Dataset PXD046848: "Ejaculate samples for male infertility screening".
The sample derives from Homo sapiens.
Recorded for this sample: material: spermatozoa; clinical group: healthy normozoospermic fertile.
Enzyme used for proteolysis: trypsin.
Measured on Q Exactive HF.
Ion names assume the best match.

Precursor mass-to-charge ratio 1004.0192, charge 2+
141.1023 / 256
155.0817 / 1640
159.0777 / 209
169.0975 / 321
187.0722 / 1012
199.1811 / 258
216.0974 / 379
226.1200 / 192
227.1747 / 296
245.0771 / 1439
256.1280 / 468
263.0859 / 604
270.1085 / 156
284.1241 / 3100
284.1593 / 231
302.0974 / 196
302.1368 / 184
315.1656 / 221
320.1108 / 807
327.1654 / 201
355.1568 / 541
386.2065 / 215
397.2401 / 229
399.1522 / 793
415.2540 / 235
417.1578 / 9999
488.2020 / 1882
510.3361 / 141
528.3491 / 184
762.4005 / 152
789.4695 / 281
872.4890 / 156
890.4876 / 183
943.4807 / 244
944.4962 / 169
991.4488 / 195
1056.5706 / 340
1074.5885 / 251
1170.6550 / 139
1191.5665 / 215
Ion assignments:
ion	m/z
int(AP-CO)	141.1023
int(PG)	155.0817
int(GE-CO)	159.0777
int(AP)	169.0975
int(GE)	187.0722
a2	199.1811
int(NT)	216.0974
int(APG)	226.1200
b2	227.1747
y2-H2O	245.0771
y2	263.0859
int(PGE)	284.1241
y3-H2O	302.0974
int(SQV)	315.1656
y3	320.1108
b4-H2O	397.2401
y4-H2O	399.1522
b4	415.2540
y4	417.1578
y5	488.2020
b5-H2O	510.3361
b5	528.3491
b8-H2O	872.4890
b8	890.4876
b10-H2O	1074.5885
Proposed sequence: LLSTLFNTTTISQVAPGED
Confidence: 90%
Mods: none | Matched intensity: 87% | Cleavages seen: 8 of 18 | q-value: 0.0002 | Observed mass: 2006.024 Da | Order not shown by the fragments: S3-T4, F6-T8, T9-V14, E18-D19